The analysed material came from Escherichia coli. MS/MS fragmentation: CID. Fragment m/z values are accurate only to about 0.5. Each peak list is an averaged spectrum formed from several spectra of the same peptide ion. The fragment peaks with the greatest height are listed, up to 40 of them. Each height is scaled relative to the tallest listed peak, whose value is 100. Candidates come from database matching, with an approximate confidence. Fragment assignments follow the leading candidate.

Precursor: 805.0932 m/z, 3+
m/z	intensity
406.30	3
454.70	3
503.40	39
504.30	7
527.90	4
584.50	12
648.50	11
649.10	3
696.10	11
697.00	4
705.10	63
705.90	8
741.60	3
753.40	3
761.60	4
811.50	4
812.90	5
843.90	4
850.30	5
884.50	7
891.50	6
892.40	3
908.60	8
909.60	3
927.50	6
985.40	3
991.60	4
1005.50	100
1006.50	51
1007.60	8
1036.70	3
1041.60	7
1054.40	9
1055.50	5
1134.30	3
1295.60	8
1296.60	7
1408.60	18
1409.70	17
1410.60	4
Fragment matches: 811.50 [y_7]; 406.30 [y_7^2]; 908.60 [y_8 +P]; 454.70 [y_8^2]; 1005.50 [y_9 +P]; 503.40 [y_9^2]; 1054.40 [b_9]; 584.50 [b_10^2 +L]; 1295.60 [b_11 +Q]; 648.50 [b_11^2]; 1408.60 [b_12 +L]; 705.10 [b_12^2]; 991.60 [y_17-18^2]; 696.10 [b_12-18^2]; 909.60 [y_8 M+1]; 1006.50 [y_9 M+1]; 1055.50 [b_9 M+1]; 1296.60 [b_11 M+1]; 1409.70 [b_12 M+1]
Candidates:
1. QALTEQGYYLQLPPPPEDLLK, fairly high, 90%
Mods: none
Share of listed intensity explained: 79%
Bonds covered: 6 of 20
Stretches of unproven order: Q1-Y9, P15-K21